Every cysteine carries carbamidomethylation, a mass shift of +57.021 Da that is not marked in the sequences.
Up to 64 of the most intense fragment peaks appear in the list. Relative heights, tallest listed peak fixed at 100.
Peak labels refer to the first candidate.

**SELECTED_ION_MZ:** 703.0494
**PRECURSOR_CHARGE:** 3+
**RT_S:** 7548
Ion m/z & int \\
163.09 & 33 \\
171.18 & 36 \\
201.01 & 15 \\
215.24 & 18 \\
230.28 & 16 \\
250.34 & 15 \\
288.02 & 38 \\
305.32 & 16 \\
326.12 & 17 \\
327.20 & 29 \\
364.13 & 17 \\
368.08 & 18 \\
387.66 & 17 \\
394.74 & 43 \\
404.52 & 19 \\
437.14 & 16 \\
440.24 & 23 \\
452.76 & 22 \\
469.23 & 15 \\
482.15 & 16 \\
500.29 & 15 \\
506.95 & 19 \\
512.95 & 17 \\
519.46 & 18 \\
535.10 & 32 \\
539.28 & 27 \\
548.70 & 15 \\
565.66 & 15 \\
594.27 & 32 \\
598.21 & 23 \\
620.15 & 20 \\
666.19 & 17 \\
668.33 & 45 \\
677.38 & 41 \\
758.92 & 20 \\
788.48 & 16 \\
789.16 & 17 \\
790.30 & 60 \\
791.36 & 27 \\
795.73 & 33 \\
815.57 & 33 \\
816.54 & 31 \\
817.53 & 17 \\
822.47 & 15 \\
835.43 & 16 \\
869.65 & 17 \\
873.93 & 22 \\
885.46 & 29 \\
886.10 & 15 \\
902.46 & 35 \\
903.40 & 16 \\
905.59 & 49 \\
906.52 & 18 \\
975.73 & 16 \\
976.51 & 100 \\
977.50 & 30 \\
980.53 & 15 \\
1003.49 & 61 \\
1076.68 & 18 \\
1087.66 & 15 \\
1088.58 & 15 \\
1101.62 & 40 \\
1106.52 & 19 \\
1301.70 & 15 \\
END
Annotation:
m/z 677.38: y7
m/z 790.30: y8
m/z 905.59: y9
m/z 976.51: y10
m/z 171.18: b2
m/z 440.24: b4
m/z 668.33: b6
m/z 815.57: b7
m/z 902.46: b8
m/z 1003.49: b9
m/z 885.46: b8-NH3
m/z 791.36: y8 isotope
m/z 903.40: b8 isotope
m/z 906.52: y9 isotope
m/z 977.50: y10 isotope
Possible identities:
* LGIREVFSTQADLSAITGTK - 99%
Elemental formula: C92H155N25O31
Theoretical neutral mass: 2106.1321 Da
Intensity explained: 38%
Bond coverage: 10 of 19
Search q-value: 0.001
Measured neutral mass: 2106.126 Da
Residues the ladder does not order: L1-G2, I3-R4, E5-V6, S14-K20

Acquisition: Sample: Mus musculus. Proteins were digested with trypsin. Expect fragment mass errors of up to 0.5 m/z.